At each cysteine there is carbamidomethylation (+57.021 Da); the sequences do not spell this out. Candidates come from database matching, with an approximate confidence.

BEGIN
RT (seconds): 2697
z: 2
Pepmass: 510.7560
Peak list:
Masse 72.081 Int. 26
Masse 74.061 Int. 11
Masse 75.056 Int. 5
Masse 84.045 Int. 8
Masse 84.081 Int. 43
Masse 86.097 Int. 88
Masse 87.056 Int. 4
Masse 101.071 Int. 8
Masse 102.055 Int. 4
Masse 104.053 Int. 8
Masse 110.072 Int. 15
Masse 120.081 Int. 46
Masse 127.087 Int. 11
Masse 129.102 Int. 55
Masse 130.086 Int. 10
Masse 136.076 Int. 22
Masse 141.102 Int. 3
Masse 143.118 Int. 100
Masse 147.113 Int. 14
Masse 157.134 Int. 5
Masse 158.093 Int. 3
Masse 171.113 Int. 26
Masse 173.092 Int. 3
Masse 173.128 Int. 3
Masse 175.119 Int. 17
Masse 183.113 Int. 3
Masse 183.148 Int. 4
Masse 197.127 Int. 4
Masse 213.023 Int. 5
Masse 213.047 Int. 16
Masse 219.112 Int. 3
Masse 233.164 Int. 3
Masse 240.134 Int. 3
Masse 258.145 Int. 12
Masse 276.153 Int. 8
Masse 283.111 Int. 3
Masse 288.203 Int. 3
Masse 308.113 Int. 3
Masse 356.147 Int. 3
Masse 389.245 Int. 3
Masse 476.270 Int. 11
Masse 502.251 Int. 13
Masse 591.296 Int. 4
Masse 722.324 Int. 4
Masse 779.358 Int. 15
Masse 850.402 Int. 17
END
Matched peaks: [(147.113, "y1"), (276.153, "y2"), (389.245, "y3"), (476.270, "y4"), (591.296, "y5"), (779.358, "y7"), (850.402, "y8"), (171.113, "b2"), (129.102, "y1-H2O"), (130.086, "y1-NH3"), (258.145, "y2-H2O"), (143.118, "a2"), (502.251, "p-NH3^2"), (84.045, "E-H2O immonium"), (84.081, "K-NH3 immonium"), (86.097, "L/I immonium"), (102.055, "E immonium"), (104.053, "M immonium")]
Putative peptide: GIAGMDSLEK [high]
Molecular formula: C42H73N11O16S
Calculated monoisotopic mass: 1019.4957 Da
Share of listed intensity explained: 65%
Organism: Dreissena polymorpha
Neutral mass: 1019.497 Da
Stretches of unproven order: G1-I2, G4-M5

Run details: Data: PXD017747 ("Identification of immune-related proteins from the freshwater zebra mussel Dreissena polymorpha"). Species sampled: Dreissena polymorpha. Digested with trypsin. The peptides were measured on Q Exactive HF.